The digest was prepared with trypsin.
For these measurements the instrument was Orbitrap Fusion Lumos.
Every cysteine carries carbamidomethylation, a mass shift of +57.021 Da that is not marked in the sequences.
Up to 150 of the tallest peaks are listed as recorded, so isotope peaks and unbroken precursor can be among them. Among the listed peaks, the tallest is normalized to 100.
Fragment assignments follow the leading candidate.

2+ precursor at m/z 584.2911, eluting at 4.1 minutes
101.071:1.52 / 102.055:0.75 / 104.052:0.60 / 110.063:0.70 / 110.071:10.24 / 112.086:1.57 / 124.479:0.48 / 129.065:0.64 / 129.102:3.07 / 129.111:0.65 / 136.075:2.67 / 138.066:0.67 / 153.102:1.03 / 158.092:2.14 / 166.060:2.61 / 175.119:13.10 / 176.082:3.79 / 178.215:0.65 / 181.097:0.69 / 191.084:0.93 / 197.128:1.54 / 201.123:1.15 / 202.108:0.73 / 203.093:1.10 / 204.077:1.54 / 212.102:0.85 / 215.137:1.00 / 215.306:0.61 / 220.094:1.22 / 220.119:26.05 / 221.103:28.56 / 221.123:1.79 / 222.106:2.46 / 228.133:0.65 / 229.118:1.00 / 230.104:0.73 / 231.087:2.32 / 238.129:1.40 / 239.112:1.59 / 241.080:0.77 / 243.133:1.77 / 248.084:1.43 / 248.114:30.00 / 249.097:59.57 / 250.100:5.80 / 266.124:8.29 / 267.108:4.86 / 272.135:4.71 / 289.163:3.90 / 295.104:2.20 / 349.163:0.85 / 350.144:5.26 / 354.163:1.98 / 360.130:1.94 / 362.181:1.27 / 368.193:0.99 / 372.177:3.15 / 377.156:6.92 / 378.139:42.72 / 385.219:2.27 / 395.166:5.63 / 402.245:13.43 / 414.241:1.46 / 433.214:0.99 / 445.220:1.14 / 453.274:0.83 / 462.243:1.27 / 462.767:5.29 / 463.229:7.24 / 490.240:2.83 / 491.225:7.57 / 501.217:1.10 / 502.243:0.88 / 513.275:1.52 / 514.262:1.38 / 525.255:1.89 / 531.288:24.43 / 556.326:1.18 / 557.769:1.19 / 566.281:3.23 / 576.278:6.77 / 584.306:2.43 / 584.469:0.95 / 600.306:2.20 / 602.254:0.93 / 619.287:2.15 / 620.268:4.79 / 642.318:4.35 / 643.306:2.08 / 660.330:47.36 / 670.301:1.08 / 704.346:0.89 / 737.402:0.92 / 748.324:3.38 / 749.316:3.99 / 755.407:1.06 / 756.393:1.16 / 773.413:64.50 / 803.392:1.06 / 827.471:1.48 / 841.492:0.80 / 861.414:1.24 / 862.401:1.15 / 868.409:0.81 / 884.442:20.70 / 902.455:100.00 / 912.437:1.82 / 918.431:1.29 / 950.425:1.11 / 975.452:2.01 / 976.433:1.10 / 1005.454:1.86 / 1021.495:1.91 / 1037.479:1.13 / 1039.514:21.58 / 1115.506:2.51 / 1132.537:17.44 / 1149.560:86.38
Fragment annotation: y1 (175.12); y2 (289.16); y3 (402.25); y4 (531.29); y5 (660.33); y6 (773.41); y7 (902.46); y8 (1039.51); b2 (266.12); b3 (395.17); y1-NH3 (158.09); y2-NH3 (272.14); y3-NH3 (385.22); y4-H2O (513.28); y4-NH3 (514.26); y5-H2O (642.32); y5-NH3 (643.31); y6-H2O (755.41); y6-NH3 (756.39); y7-H2O (884.44); y8-H2O (1021.50); b2-H2O (248.11); b2-NH3 (249.10); b3-H2O (377.16); b3-NH3 (378.14); b4-H2O (490.24); b4-NH3 (491.23); b5-H2O (619.29); b5-NH3 (620.27); b6-H2O (748.32); b6-NH3 (749.32); b7-H2O (861.41); b7-NH3 (862.40); b8-H2O (975.45); b8-NH3 (976.43); a1 (101.07); a2 (238.13); EI-CO internal (215.14); LN internal (228.13); HE-CO internal (239.11); EI internal (243.13); HE internal (267.11); EIE-H2O internal (354.16); EIE internal (372.18); EIEE internal (501.22); immonium E (102.06); immonium H (110.07); immonium R-NH3 (112.09); b2-NH3 isotope (250.10)
Matches:
1. QHEIEELNR (99%)
PTMs: none
Formula: C48H78N16O18
Bonds covered: 8 of 8